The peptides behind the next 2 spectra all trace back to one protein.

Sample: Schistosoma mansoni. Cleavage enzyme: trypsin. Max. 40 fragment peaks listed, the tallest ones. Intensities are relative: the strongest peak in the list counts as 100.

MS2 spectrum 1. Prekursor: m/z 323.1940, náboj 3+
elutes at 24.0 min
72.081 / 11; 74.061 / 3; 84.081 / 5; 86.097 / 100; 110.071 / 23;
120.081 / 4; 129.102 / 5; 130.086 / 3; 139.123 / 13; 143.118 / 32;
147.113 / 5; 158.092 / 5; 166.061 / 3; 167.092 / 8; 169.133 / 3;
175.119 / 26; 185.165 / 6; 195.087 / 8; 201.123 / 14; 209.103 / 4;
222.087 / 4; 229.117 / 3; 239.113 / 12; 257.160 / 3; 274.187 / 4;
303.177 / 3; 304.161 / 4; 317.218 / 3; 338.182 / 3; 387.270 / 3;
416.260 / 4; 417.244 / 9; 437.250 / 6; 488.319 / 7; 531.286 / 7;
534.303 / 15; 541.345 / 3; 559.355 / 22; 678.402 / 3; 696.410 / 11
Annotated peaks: imm. V 72.081, imm. T 74.061, imm. L/I 86.097, imm. H 110.071, a2 143.118, y1-NH3 158.092, y1 175.119, internal HA 209.103, internal TH 239.113, y2-NH3 257.160, y2 274.187, y3 387.270, y4 488.319, y5-H2O 541.345, y5 559.355, y6-H2O 678.402, y6 696.410
Peptide candidates:
- GLTHATLVR [0.99]

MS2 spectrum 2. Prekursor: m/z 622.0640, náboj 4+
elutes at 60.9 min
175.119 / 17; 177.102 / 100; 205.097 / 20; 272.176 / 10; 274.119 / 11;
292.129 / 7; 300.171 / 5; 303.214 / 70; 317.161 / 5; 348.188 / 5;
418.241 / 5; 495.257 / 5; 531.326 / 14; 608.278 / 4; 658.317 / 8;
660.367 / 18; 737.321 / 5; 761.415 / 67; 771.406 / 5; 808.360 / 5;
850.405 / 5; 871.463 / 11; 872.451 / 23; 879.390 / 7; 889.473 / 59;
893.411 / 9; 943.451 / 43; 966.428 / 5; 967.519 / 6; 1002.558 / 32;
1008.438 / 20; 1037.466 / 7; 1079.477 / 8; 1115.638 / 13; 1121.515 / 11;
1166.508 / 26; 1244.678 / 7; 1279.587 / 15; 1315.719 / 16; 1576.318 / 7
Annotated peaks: y1 175.119, a2 177.102, b2 205.097, b3-H2O 274.119, b3 292.129, y2 303.214, y3 418.241, y4 531.326, y5 660.367, y6 761.415, y7-H2O 871.463, y7-NH3 872.451, y7 889.473, y8 1002.558, y9 1115.638, y10 1244.678, y11 1315.719
Peptide candidates:
- GFSADGVEGHNVAELLQTELDKR [0.99]

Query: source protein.
Hexokinase (Q26609).

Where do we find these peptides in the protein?
GLTHATLVR (151-159), GFSADGVEGHNVAELLQTELDKR (163-185).

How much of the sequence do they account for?
They account for 32 of the protein's 451 residues (7%).